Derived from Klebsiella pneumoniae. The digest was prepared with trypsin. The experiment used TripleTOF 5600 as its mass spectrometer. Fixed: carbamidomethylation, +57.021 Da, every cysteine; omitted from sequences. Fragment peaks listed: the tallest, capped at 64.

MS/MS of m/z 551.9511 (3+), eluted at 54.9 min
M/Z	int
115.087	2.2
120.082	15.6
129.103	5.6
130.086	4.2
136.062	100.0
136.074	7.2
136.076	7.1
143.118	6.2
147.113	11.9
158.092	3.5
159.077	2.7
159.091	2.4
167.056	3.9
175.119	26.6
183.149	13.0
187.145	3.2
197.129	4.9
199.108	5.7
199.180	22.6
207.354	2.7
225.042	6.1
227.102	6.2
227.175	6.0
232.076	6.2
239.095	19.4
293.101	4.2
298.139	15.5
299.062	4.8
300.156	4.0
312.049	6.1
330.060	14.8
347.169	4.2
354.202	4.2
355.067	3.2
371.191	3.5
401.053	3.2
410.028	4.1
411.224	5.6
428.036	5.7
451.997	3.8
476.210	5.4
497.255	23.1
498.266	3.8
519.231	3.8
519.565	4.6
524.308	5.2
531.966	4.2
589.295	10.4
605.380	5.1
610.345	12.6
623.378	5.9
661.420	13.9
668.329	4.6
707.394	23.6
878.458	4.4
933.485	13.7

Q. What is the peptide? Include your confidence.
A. LIDS[+79.9663]IVPEPLGGAHR
Estimated confidence: high, 99%

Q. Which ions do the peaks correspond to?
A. y1 +R = 175.12 | y5 = 497.26 | y6 +L = 610.35 | y7 +P = 707.39 | y7 2+ = 354.20 | y9 +PE = 933.49 | b2 +LI = 227.18 | y1-NH3 = 158.09 | b4-H3PO4 = 411.22 | b5-H3PO4 = 524.31 | b6-H3PO4 = 623.38 | a2 = 199.18

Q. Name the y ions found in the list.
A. y1, y5, y6, y7 and y9.

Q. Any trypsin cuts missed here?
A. Missed cleavages: none.

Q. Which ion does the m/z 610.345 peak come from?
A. m/z 610.345 is y6: the last 6 residues (LGGAHR), charge 1+.

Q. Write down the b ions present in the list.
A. b2.